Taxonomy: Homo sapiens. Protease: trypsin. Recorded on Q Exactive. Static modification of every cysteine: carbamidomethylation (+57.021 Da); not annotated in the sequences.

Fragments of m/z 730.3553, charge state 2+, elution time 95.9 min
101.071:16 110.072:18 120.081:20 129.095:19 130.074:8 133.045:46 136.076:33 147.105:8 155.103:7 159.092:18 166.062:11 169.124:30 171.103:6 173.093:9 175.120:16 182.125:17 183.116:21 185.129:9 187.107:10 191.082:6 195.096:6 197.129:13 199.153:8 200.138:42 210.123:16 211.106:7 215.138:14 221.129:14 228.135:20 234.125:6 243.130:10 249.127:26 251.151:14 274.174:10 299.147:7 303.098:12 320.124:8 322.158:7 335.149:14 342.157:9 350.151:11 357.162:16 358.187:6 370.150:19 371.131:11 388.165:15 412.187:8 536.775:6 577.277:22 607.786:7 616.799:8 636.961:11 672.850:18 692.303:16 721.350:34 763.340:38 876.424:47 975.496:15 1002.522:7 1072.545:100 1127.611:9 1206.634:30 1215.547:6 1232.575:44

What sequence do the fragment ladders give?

The neutral mass is 1458.696 Da for the 2+ precursor at m/z 730.3553.

From the C-terminus, the y series, with water plus one proton (19.018) as its origin:
y1 175.120: +156.102 = R
y2 335.149: +160.029 = C(+57.02)
y4 577.277: +242.128 = a gap that may be E + L/I, or K + N (this step gives no order)
y5 692.303: +115.026 = D
y6 763.340: +71.037 = A
y7 876.424: +113.084 = L/I
y8 975.496: +99.072 = V
y9 1072.545: +97.049 = P
y10 1232.575: +160.030 = C(+57.02)
Subtract the last y ion from the whole peptide (MH+): 227.13 = a gap that may be A + R, or L/I + N, or Q + V (this step gives no order)

b fragments, read from the N-terminus, starting with one proton (1.007):
b2 228.135: +227.128 = a gap that may be A + R, or L/I + N, or Q + V (this step gives no order)
b3 388.165: +160.030 = C(+57.02)

Sequence with mass gaps: <gap 227.128>CPVLAD<gap 242.128>CR. L is written for L/I.

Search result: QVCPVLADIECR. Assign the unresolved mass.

227.128 Da is QV, whose residues add up to 227.127.
242.128 Da is IE, whose residues add up to 242.127.
Whole peptide: calculated 1458.696 Da, measured 1458.696.

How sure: very strong, 99%
Labelled peaks: 175.120 is y1, 335.149 is y2, 577.277 is y4, 692.303 is y5, 763.340 is y6, 876.424 is y7, 975.496 is y8, 1072.545 is y9, 536.775 is y9^2+, 1232.575 is y10, 228.135 is b2, 388.165 is b3, 1215.547 is y10-NH3, 607.786 is y10-H2O^2+, 210.123 is b2-H2O, 211.106 is b2-NH3, 101.071 is a1, 200.138 is a2, 721.350 is precursor-H2O^2+, 185.129 is int LA, 197.129 is int PV, 357.162 is int VCP